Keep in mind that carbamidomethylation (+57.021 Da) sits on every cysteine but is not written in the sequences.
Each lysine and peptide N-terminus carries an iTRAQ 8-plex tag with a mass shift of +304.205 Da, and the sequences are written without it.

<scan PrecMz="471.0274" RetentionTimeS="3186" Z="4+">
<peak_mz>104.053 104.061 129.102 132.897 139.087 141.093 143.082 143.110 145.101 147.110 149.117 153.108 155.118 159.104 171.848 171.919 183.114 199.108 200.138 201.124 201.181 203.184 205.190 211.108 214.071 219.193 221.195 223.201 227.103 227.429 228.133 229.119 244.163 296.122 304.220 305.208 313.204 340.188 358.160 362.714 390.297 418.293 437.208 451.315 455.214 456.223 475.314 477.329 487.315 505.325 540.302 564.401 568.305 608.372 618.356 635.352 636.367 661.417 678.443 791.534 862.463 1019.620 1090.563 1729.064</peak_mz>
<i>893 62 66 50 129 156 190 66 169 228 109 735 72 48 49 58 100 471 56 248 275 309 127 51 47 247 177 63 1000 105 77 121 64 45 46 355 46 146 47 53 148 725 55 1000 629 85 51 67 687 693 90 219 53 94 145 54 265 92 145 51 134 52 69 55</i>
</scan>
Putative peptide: ISMPEIDLNLK (prob. 0.99)
Modified residues: only the fixed ones
Error: -5.2 ppm
Bond coverage: 8 of 10
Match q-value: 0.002
From protein: AHNAK nucleoprotein (AHNAK, A0A452EQJ4)
Species: Capra hircus
Neutral mass: 1880.080 Da
Residues the ladder does not order: P4-E5, I6-D7
Matched peaks:
* 104.053 = imm(M)
* 199.108 = internal PE-CO
* 200.138 = internal LN-CO
* 201.124 = internal ID-CO
* 227.103 = internal PE
* 228.133 = internal LN
* 229.119 = internal ID
* 340.188 = internal PEI
* 358.160 = internal EID
* 390.297 = a1
* 418.293 = b1
* 451.315 = y1
* 455.214 = internal PEID
* 477.329 = a2
* 487.315 = b2-H2O
* 505.325 = b2
* 564.401 = y2
* 608.372 = a3
* 618.356 = b3-H2O
* 636.367 = b3
* 661.417 = y3-NH3
* 678.443 = y3
* 791.534 = y4
* 862.463 = b5
* 1019.620 = y6
* 1090.563 = b7

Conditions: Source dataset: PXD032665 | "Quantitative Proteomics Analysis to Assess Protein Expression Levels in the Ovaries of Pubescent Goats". The origin of the sample is Capra hircus. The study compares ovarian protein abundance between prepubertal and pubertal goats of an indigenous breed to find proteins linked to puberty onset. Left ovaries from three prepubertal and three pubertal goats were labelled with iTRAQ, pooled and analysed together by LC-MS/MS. Sample details: strain: Anhui white goat; material: ovary; itraq mix: prepubertal and pubertal ovaries. The digest was prepared with trypsin. These spectra were measured on Q Exactive HF.